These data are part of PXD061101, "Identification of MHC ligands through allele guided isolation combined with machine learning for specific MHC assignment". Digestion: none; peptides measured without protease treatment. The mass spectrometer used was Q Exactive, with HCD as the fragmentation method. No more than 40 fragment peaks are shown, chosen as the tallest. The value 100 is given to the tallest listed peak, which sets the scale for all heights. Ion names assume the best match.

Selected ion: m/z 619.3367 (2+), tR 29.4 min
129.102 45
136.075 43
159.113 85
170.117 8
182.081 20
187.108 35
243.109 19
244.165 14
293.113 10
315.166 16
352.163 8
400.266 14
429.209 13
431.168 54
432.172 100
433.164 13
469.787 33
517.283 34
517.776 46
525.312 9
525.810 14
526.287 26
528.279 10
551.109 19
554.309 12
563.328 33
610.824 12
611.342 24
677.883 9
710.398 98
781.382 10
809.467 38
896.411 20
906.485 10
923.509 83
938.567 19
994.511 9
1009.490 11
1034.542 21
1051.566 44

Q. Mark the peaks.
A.
* 244.165 = y2
* 400.266 = y3
* 563.328 = y4
* 710.398 = y5
* 809.467 = y6
* 923.509 = y7
* 1051.566 = y8
* 526.287 = y8^2
* 187.108 = b2
* 315.166 = b3
* 429.209 = b4
* 528.279 = b5
* 994.511 = b8
* 129.102 = y1-18
* 906.485 = y7-17
* 1034.542 = y8-17
* 517.776 = y8-17^2
* 159.113 = a2
* 610.824 = p-17^2
* 243.109 = internal QN
* 136.075 = imm. Y

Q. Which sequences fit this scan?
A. SVQNVFYRPK
Probability: 0.99

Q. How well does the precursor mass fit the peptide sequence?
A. We calculate m/z 619.3380, so the error is -2.1 ppm.

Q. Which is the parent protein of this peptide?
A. ATP-dependent RNA helicase DHX8 (DHX8, Q14562), residues 1013 to 1022.

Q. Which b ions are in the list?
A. b2, b3, b4, b5 and b8.

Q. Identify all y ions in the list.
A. y2, y3, y4, y5, y6, y7 and y8.